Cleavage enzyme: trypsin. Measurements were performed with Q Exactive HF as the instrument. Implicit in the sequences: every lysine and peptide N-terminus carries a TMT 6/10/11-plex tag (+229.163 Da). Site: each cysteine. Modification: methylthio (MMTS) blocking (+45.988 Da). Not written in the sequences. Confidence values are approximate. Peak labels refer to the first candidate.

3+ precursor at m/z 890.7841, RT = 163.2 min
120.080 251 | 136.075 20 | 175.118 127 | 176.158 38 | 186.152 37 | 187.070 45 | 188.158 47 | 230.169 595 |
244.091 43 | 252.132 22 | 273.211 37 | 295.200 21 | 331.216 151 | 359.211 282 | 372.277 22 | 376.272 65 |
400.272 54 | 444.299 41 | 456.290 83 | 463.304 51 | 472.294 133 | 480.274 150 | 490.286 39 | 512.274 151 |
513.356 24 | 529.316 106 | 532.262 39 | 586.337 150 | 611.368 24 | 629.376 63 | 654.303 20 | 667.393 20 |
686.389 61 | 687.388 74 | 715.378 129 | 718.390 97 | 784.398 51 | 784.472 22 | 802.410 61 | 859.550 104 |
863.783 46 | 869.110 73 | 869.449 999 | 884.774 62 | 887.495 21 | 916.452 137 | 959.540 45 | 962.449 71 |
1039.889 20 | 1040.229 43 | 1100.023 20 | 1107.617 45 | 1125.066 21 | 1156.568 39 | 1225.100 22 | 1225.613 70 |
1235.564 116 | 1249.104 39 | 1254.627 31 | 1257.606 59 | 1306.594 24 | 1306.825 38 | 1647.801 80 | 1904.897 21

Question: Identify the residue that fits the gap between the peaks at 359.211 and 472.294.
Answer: Taking the difference yields 113.083, in agreement with leucine or isoleucine (L/I), residue mass 113.084.

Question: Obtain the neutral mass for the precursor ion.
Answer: By the relation M = (m/z − 1.00728) × 3, M is 2669.330 Da.

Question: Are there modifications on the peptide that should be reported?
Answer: Yes, namely oxidation on M19.

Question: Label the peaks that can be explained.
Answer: 120.08 -> imm(F), 175.12 -> y1, 187.07 -> GE internal, 230.17 -> cleaved tag, 244.09 -> GGE internal, 331.22 -> a1, 359.21 -> b1, 444.30 -> a2, 472.29 -> b2, 480.27 -> y7-64^2+, 512.27 -> y7^2+, 529.32 -> b3, 586.34 -> b4, 686.39 -> y11-64^2+, 687.39 -> a5, 715.38 -> b5, 718.39 -> y11^2+, 784.40 -> b6-18, 802.41 -> b6, 869.45 -> p-64^3+, 884.77 -> p-18^3+, 916.45 -> b7, 959.54 -> y7-64, 1100.02 -> y19^2+, 1156.57 -> y20^2+, 1235.56 -> b10, 1306.59 -> b11, 1647.80 -> b14, 1904.90 -> b17

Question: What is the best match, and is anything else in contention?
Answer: ELGGESNFGDALLDAGESM(ox)KR
Assignment confidence: 0.99

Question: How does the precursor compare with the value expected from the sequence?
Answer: Computed m/z 890.7864, giving -2.5 ppm error.

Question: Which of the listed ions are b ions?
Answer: b1, b2, b3, b4, b5, b6, b7, b10, b11, b14 and b17.

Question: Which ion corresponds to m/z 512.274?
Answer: Peak m/z 512.274 -> y7^2+: the last 7 residues (AGESMKR), charge 2+.